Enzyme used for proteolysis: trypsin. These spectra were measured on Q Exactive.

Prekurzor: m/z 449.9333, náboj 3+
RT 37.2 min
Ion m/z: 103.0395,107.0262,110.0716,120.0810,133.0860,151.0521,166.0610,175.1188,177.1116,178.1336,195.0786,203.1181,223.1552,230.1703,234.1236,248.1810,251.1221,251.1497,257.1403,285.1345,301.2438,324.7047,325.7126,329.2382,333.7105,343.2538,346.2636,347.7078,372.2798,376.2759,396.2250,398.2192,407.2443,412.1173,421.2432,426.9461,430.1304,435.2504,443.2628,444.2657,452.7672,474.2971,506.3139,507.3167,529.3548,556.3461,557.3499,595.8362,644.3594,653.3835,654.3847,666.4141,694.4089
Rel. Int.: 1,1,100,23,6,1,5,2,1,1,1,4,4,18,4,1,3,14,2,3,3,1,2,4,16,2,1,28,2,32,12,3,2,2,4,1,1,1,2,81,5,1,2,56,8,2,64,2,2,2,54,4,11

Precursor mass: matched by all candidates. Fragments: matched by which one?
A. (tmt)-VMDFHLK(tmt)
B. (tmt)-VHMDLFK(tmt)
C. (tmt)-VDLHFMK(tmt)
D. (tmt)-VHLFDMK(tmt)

C
Matched b and y fragment ions: 2 for A, 2 for B, 11 for C and 4 for D.

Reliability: high
What each peak is: 376.2759 is y1, 507.3167 is y2, 654.3847 is y3, 396.2250 is y4^2, 452.7672 is y5^2, 329.2382 is b1, 444.2657 is b2, 557.3499 is b3, 694.4089 is b4, 347.7078 is b4^2, 421.2432 is b5^2, 301.2438 is a1, 529.3548 is a3, 666.4141 is a4, 223.1552 is int. LH-28, 251.1497 is int. LH, 257.1403 is int. HF-28, 285.1345 is int. HF, 398.2192 is int. LHF, 110.0716 is imm H, 120.0810 is imm F, 230.1703 is cleaved tag